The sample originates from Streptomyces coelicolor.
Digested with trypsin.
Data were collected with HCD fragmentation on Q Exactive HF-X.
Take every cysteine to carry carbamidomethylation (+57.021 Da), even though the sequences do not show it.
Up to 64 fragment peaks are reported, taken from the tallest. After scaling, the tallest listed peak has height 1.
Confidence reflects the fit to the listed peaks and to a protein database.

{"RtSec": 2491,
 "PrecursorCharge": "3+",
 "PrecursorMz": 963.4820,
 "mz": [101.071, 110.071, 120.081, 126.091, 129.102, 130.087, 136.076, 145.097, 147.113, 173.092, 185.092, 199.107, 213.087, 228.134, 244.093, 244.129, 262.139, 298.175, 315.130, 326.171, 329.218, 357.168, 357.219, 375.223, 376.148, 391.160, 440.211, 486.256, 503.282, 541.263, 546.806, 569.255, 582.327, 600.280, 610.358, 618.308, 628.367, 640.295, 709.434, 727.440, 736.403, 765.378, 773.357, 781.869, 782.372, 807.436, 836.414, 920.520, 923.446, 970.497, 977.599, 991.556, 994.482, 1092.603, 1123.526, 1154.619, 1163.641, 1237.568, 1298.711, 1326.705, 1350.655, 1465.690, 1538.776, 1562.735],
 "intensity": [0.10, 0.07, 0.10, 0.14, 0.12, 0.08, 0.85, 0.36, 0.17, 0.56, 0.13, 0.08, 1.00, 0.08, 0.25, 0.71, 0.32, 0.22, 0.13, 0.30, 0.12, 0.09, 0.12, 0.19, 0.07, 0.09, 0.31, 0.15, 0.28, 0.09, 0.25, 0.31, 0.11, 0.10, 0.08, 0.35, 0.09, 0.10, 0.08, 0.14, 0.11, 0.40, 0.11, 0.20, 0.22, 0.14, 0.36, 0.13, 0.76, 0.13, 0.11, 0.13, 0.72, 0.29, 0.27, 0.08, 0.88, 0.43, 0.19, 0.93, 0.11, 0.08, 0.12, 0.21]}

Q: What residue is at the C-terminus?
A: K = lysine.

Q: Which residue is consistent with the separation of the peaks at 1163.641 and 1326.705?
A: Taking the difference yields 163.064, in agreement with tyrosine (Y), residue mass 163.063.

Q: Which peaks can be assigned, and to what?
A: 147.113 is y1; 262.139 is y2; 375.223 is y3; 503.282 is y4; 618.308 is y5; 765.378 is y6; 836.414 is y7; 923.446 is y8; 994.482 is y9; 1123.526 is y10; 1237.568 is y11; 1350.655 is y12; 1465.690 is y13; 1562.735 is y14; 781.869 is y14^2+; 173.092 is b2; 244.129 is b3; 628.367 is b6; 727.440 is b7; 1092.603 is b10; 546.806 is b10^2+; 1163.641 is b11; 582.327 is b11^2+; 1326.705 is b12; 1538.776 is b14; 129.102 is y1-H2O; 130.087 is y1-NH3; 486.256 is y4-NH3; 773.357 is y14-NH3^2+; 610.358 is b6-H2O; 145.097 is a2; 1298.711 is a12; 185.092 is internal-PD-CO; 213.087 is internal-PD; 228.134 is internal-IN; 244.093 is internal-NE; 315.130 is internal-NEA; 326.171 is internal-PDI; 376.148 is internal-YPD; 391.160 is internal-FDQ; 440.211 is internal-PDIN; 569.255 is internal-PDINE; 640.295 is internal-PDINEA; 101.071 is immonium Q; 110.071 is immonium H; 120.081 is immonium F; 126.091 is immonium K(ac)-NH3; 136.076 is immonium Y; 782.372 is y14^2+ iso1

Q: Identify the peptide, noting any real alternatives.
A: TAAITK(+42.01)VLHDAYPDINEASAFDQIDK
Estimated probability: 99%

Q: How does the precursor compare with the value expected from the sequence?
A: Computed m/z 963.4819, giving +0.1 ppm error.